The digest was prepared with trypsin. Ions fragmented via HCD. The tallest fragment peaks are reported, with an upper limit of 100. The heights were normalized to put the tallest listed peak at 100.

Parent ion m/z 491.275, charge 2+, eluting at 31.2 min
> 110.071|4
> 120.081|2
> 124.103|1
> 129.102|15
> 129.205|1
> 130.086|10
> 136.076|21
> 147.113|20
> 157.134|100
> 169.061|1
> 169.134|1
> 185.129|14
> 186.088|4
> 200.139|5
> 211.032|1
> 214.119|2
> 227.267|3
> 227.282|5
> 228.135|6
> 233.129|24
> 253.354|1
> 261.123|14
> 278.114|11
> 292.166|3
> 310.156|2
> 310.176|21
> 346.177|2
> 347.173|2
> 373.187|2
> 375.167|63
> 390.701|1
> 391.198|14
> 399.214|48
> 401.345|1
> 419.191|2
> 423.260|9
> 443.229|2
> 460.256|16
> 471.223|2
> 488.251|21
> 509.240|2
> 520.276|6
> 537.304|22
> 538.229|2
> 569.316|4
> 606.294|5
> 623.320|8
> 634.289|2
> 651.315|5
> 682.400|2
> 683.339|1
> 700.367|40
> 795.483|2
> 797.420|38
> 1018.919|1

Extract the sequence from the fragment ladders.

The precursor sits at m/z 491.275 with charge 2+, so the neutral mass is 980.535 Da.

y series, C-terminal residue first, counted from water plus a proton (19.018):
y1 147.113: +128.095 = K
y2 310.176: +163.063 = Y
y3 423.260: +113.084 = L/I
y4 537.304: +114.044 = N
y5 700.367: +163.063 = Y
y6 797.420: +97.053 = P
Mass difference, last y ion to MH+: 184.12 = a gap that fits A + L/I (order open)

Partial sequence: {184.12}PYNLYK. Mass does not tell L from I, so L stands for either.

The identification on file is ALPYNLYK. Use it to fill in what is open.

184.12 Da is AL, whose residues add up to 184.121.
Total: 980.533 Da calculated, 980.535 Da from the precursor.

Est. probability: 99%
Annotation: 157.134 -> a(2), 375.167 -> PYN internal, 399.214 -> y(6)^2+, 700.367 -> y(5), 797.420 -> y(6), 233.129 -> PY-28 internal, 537.304 -> y(4), 488.251 -> LPYN internal, 136.076 -> Imm-Y, 310.176 -> y(2), 147.113 -> y(1), 129.102 -> y(1)-18, 185.129 -> b(2), 391.198 -> YNL internal, 261.123 -> PY internal, 278.114 -> YN internal, 130.086 -> y(1)-17, 423.260 -> y(3), 228.135 -> NL internal, 520.276 -> y(4)-17, 651.315 -> PYNLY internal, 200.139 -> NL-28 internal, 292.166 -> y(2)-18, 683.339 -> y(5)-17, 390.701 -> y(6)-17^2+